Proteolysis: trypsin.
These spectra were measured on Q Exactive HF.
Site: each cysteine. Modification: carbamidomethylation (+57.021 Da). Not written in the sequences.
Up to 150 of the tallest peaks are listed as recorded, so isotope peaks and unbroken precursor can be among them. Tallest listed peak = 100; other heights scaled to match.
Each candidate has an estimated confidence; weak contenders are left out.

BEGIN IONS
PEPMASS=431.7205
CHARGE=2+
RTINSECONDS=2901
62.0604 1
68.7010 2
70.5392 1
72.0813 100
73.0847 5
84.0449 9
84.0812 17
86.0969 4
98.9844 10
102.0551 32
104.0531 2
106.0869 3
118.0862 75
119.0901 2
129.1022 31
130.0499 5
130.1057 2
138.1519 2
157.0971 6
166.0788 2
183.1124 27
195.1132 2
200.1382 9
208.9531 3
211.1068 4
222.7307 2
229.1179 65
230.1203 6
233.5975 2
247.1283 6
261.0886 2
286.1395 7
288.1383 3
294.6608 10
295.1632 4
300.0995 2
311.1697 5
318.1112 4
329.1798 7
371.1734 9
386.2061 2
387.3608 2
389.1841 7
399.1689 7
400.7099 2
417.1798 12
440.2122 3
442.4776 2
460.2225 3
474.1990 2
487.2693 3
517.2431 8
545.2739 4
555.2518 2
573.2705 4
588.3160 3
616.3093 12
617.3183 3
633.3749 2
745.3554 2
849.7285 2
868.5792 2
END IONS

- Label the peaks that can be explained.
  * 118.0862 = y1 +V
* 247.1283 = y2 +E
* 200.1382 = b2 +AK
* 329.1798 = b3 +E
* 460.2225 = b4 +M
* 517.2431 = b5 +G
* 616.3093 = b6 +V
* 745.3554 = b7 +E
* 229.1179 = y2-18
* 183.1124 = b2-17
* 311.1697 = b3-18
* 588.3160 = a6
* 129.1022 = int GV-28
* 157.0971 = int GV
* 261.0886 = int EM
* 286.1395 = int GVE
* 288.1383 = int MGV
* 300.0995 = int EMG-18
* 318.1112 = int EMG
* 371.1734 = int KEM-18
* 389.1841 = int KEM
* 417.1798 = int EMGV
* 72.0813 = immonium V
* 84.0449 = immonium E-18
* 84.0812 = immonium K-17
* 102.0551 = immonium E
* 104.0531 = immonium M
* 73.0847 = immonium V isotope
* 119.0901 = y1 isotope
* 130.1057 = int GV-28 isotope
* 230.1203 = y2-18 isotope
* 617.3183 = b6 isotope

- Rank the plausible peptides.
  AKEMGVEV
P(correct): 0.99

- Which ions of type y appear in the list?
  y1 and y2.

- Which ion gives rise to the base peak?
  m/z 72.0813 is identified as immonium V, representing the immonium ion of valine.

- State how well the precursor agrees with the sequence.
  The calculated m/z is 431.7206, so the error is -0.2 ppm.